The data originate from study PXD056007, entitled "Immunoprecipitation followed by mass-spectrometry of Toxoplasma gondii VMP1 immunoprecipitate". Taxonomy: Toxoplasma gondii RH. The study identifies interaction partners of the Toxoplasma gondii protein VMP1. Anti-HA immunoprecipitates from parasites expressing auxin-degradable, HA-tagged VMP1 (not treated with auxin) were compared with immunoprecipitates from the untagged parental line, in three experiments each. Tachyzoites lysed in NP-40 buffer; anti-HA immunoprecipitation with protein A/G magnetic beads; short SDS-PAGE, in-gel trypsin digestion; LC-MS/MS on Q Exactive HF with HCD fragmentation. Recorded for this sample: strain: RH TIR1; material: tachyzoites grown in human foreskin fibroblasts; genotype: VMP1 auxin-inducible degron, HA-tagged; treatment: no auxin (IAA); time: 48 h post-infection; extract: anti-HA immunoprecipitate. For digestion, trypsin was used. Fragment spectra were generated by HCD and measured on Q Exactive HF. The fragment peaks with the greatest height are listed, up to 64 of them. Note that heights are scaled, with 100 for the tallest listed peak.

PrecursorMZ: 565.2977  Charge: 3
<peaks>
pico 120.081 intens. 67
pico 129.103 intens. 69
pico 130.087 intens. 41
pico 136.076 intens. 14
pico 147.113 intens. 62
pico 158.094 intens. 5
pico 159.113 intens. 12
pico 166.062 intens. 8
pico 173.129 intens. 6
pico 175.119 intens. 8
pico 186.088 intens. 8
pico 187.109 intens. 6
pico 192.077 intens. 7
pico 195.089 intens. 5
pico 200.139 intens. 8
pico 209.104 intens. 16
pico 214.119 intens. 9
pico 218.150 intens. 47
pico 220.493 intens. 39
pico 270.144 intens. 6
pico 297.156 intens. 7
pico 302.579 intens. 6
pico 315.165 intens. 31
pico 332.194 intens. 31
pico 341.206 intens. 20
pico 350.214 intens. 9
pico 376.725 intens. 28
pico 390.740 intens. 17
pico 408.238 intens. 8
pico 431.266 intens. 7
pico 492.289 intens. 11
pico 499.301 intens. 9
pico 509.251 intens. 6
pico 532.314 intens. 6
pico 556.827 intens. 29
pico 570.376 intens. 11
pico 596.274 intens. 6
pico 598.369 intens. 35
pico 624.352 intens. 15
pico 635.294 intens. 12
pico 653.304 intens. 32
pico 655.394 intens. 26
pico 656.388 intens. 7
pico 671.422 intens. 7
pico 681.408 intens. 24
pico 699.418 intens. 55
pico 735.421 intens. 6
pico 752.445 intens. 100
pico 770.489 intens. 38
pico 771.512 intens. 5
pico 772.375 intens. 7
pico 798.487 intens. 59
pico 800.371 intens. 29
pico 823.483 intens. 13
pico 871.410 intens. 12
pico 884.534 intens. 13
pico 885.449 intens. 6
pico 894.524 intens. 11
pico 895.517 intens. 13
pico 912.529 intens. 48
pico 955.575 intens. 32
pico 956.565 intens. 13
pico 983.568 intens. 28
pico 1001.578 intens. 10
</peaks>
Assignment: AHGTAASGFAAPGPRPTK - 0.99
Elemental formula: C74H116N24O22; Calculated mass: 1692.8696 Da; Intensity explained: 44%; Bond coverage: 10 of 17; From protein: Uncharacterized protein (BN1205_049580, B9QNY7); Residues: 274-291; Taxon: Toxoplasma gondii; Neutral mass: 1692.871 Da
Fragment assignments: 147.113: y1, 598.369: y5, 655.394: y6, 752.445: y7, 376.725: y7^2, 823.483: y8, 894.524: y9, 209.104: b2, 509.251: b6, 596.274: b7, 653.304: b8, 800.371: b9, 871.410: b10, 129.103: y1-H2O, 130.087: y1-NH3, 735.421: y7-NH3, 635.294: b8-H2O, 772.375: a9, 297.156: internal AAPG, 408.238: internal PGPR, 120.081: immonium F